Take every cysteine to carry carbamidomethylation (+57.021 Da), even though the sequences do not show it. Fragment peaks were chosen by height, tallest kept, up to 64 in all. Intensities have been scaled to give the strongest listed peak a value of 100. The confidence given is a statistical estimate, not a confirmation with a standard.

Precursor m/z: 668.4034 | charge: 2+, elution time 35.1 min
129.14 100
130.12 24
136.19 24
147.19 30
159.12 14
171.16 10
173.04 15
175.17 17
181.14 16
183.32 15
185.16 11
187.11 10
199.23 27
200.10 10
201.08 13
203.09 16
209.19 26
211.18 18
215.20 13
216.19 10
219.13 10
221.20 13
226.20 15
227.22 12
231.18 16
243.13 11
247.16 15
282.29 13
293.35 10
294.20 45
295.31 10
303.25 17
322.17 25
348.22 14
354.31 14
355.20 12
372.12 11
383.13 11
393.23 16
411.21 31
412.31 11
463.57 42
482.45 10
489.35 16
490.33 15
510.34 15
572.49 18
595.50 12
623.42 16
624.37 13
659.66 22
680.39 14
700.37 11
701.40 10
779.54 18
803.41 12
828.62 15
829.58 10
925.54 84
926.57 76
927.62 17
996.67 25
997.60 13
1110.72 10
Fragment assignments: 147.19 is y1 | 303.25 is y3 | 572.49 is y6 | 700.37 is y7 | 828.62 is y9 | 925.54 is y10 | 463.57 is y10++ | 996.67 is y11 | 411.21 is b4 | 129.14 is y1-H2O | 209.19 is b2-H2O | 322.17 is b3-H2O | 393.23 is b4-H2O | 803.41 is b9-H2O | 199.23 is a2 | 659.66 is precursor-H2O++ | 412.31 is b4 iso1 | 829.58 is y9 iso1 | 997.60 is y11 iso1
Candidates:
1. EPIAPGAKGVIGVK	99%
Molecular formula: C61H106N16O17
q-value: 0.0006
Order not fixed by the main ion series: E1-I3, G6-A7, G9-I11, G12-V13

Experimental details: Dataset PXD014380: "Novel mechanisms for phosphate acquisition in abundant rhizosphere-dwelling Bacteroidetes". Biological source: Flavobacterium sp. 316. The sample: strain: DSM2064 (UW101); treatment: phosphate deplete; dose: 50 µM KH2PO4; medium: Minimal A medium with glucose. Protease for the digest: trypsin. The spectra were recorded on Orbitrap Fusion ETD. Low-resolution MS/MS; allow 0.5 m/z on fragment masses.